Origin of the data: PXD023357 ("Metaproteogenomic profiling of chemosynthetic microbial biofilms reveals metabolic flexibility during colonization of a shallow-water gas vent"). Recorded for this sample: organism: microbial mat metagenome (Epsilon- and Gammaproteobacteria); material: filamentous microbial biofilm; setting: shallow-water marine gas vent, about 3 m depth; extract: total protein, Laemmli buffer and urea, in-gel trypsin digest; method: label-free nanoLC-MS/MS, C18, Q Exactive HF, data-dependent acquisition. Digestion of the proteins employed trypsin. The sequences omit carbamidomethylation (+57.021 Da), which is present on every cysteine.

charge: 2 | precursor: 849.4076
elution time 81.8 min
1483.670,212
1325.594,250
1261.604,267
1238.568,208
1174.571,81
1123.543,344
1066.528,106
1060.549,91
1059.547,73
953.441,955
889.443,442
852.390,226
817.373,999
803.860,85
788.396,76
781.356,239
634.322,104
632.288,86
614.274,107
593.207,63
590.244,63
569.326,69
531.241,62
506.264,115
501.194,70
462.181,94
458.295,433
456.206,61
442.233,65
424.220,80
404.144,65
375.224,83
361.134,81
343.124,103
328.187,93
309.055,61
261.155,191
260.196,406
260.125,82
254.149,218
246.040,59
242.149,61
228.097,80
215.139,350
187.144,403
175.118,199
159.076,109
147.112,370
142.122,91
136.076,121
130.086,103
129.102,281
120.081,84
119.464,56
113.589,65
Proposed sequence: ITGTSDGITAM[Oxidation]QMDIK
ID confidence: confident, 98%
Modifications: oxidation on M11
Calculated mass: 1696.8012 Da
Intensity explained: 66%
Bond coverage: 13 of 15
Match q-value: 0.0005
Precursor neutral mass: 1696.801 Da
Order not fixed by the main ion series: I1-T2, G3-T4
Annotated peaks: y1-18 129.10; y1-17 130.09; y1 147.11; int. TG 159.08; a2 187.14; b2 215.14; b3-18 254.15; int. TGT 260.13; y2 260.20; int. GTSD 361.13; y3 375.22; b5-18 442.23; y4 506.26; b7-18 614.27; b7 632.29; y5 634.32; y6 781.36; y7-64 788.40; y7 852.39; y8-64 889.44; y8 953.44; y10-64 1059.55; y10-64 iso1 1060.55; y9 1066.53; y10 1123.54; y11-64 1174.57; y11 1238.57; y12-64 1261.60; y12 1325.59; y14 1483.67